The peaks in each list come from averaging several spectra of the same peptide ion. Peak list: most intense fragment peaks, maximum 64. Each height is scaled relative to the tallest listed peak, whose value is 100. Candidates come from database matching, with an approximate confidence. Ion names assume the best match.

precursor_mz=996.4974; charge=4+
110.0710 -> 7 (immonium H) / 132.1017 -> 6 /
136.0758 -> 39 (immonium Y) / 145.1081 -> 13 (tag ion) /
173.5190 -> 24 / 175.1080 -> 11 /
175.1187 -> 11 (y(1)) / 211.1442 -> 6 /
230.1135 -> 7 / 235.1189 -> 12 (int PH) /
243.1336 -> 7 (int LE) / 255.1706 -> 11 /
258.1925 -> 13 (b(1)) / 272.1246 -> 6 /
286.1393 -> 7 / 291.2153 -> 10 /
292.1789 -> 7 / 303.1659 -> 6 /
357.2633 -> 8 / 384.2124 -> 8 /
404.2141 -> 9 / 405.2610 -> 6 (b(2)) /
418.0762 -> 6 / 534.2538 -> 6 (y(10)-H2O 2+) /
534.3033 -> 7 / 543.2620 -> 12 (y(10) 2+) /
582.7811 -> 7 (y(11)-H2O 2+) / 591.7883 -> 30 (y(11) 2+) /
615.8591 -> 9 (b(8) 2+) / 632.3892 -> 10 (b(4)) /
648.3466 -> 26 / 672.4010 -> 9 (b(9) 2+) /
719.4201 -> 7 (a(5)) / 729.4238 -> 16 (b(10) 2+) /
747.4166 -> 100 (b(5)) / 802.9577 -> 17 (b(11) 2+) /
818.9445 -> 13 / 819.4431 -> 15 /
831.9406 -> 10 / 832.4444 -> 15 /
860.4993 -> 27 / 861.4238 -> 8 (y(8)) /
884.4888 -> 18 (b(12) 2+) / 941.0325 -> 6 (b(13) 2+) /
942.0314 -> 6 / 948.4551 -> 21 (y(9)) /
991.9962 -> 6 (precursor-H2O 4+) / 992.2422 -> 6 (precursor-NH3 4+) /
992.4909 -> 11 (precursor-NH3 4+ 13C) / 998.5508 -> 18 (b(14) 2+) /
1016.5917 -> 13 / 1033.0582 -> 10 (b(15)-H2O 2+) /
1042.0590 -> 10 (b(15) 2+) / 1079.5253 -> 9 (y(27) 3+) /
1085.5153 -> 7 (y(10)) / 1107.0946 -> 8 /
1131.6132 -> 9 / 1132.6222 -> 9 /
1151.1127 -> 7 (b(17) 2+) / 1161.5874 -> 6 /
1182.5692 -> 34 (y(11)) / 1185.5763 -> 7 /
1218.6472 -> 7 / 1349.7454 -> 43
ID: [iTRAQ4plex]-LFNLDPNK[iTRAQ4plex]LNFYIDSFAYSSYPHSGC[Carbamidomethyl]GIGLER (99%)
Elemental formula: C177[13C]6H268N44[15N]2O52S
Calculated mass: 3981.9603 Da
Backbone bonds with an ion: 18 of 31

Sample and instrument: Taxon: Plasmodium falciparum. The spectra were recorded with HCD fragmentation.